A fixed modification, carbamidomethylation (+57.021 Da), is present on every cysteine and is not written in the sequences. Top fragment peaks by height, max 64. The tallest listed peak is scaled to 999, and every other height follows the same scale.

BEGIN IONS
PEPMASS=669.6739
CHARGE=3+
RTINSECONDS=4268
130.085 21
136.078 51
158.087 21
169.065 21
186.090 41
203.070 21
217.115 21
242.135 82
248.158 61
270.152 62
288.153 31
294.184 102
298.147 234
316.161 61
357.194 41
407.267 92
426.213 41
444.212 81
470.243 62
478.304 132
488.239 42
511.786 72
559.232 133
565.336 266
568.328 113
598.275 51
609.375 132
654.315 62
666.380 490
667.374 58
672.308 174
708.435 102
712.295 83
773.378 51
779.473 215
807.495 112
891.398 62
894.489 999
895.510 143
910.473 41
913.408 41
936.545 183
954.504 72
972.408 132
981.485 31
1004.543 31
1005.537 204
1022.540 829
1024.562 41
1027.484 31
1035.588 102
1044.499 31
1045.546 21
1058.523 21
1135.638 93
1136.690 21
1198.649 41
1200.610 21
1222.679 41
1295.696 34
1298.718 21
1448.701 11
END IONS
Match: GQESFYPYVEVVFTITK
Conf.: 0.90
Also possible: n/a
PTMs: none; Theoretical neutral mass: 2006.0037 Da; Bonds covered: 8 of 16; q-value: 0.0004; Measured neutral mass: 2006.000 Da; Stretches of unproven order: G1-Q2, E3-Y6, V12-I15, T16-K17
Ions assigned:
y(1)-NH3	130.085
Y immonium	136.078
b(2)	186.090
y(2)	248.158
y(6)	708.435
b(6)	712.295
y(7)	807.495
y(8)	936.545
b(8)	972.408
y(9)	1035.588
y(10)	1198.649

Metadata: Enzymatic digestion was performed using trypsin.